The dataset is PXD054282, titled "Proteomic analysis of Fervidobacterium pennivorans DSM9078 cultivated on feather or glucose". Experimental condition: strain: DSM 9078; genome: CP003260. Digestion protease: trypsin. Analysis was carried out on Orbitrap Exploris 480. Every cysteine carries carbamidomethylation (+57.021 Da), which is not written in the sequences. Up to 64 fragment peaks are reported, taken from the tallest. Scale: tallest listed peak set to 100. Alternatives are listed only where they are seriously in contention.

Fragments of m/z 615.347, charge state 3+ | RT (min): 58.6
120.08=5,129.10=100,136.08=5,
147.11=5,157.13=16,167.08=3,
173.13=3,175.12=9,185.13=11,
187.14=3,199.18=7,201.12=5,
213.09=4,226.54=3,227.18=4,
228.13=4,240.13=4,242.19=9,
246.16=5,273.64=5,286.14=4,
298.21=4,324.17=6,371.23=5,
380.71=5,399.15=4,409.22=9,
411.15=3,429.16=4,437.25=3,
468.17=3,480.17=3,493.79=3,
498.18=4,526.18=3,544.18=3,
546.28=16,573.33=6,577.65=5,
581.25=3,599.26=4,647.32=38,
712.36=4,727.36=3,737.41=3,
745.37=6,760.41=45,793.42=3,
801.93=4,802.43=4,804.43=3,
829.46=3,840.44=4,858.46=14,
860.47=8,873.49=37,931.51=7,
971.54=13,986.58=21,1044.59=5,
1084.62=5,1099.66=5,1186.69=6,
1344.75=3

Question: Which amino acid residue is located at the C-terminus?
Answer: R, that is, arginine.

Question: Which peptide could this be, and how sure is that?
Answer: LKEEGTSLLIITHYAR (confidence 98%)

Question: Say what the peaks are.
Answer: 175.12 -> y1, 246.16 -> y2, 409.22 -> y3, 546.28 -> y4, 273.64 -> y4 2+, 647.32 -> y5, 324.17 -> y5 2+, 760.41 -> y6, 380.71 -> y6 2+, 873.49 -> y7, 437.25 -> y7 2+, 986.58 -> y8, 493.79 -> y8 2+, 1099.66 -> y9, 1186.69 -> y10, 737.41 -> y13 2+, 801.93 -> y14 2+, 577.65 -> y15 3+, 242.19 -> b2, 371.23 -> b3, 745.37 -> b7, 858.46 -> b8, 971.54 -> b9, 1084.62 -> b10, 727.36 -> b7-H2O, 840.44 -> b8-H2O, 173.13 -> internal-SL-CO, 199.18 -> internal-LL-CO, 201.12 -> internal-SL, 227.18 -> internal-LL, 136.08 -> Imm-Y, 802.43 -> y14 2+ iso1